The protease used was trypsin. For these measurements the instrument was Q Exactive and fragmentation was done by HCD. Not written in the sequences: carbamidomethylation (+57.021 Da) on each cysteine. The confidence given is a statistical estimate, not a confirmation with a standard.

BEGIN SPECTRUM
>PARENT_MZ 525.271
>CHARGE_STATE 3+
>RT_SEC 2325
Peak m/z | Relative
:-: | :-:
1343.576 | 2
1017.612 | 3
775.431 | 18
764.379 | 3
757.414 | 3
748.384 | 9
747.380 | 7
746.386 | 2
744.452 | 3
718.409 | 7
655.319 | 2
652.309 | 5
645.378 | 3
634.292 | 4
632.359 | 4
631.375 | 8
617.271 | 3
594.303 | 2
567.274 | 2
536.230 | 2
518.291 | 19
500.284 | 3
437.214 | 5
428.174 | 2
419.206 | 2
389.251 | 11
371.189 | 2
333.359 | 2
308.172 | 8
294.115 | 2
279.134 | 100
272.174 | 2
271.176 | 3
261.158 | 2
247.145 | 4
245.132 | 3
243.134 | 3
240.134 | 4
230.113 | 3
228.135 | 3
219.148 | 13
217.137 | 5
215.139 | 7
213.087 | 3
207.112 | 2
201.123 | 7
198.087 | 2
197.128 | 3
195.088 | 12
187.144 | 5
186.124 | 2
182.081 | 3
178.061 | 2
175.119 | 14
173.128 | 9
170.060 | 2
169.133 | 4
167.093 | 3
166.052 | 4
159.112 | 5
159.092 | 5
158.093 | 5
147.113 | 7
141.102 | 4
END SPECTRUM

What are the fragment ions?
175.119  y1 +R
389.251  y3 +TL
518.291  y4 +E
631.375  y5 +I
718.409  y6 +S
775.431  y7 +G
195.088  b2 +GH
308.172  b3 +L
437.214  b4 +E
652.309  b6 +QS
158.093  y1-NH3
271.176  y2-NH3
186.124  y3-H2O²⁺
500.284  y4-H2O
757.414  y7-H2O
419.206  b4-H2O
634.292  b6-H2O
167.093  a2
371.189  internal LEQ

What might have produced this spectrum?
GHLEQSFGSIETLR
Probability: 99%

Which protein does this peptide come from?
Superoxide dismutase [Fe] (MMYC01_206432, A0A175W200), residues 125 to 138.

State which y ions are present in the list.
y1, y3, y4, y5, y6 and y7.